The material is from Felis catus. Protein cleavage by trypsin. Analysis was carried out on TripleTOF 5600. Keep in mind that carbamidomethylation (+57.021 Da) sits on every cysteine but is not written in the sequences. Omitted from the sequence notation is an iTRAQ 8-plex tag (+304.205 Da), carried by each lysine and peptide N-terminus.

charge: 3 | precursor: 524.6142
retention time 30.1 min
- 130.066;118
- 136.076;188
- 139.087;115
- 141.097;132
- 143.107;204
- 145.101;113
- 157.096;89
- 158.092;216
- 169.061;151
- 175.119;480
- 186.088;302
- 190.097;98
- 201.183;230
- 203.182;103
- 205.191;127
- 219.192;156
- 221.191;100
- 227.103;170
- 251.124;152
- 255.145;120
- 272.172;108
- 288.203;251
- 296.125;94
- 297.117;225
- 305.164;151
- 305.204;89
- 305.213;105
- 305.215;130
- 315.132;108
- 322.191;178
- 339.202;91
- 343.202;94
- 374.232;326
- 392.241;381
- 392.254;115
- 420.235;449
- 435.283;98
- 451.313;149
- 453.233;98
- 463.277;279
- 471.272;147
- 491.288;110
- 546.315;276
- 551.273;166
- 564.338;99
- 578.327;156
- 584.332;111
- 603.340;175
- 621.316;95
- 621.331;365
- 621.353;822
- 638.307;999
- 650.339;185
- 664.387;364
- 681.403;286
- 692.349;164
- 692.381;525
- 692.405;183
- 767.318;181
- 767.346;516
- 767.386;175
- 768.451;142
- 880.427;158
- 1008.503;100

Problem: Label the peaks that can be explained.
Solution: 158.09 y1-NH3, 175.12 y1, 255.15 y2-NH3, 272.17 y2, 305.21 whole tag, 343.20 y3, 471.27 y4, 491.29 b1, 578.33 b2, 664.39 y6-NH3, 681.40 y6, 768.45 y7

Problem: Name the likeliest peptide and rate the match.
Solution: WSPESPLQAPR
Confidence in the match: 99%
Runners-up: none found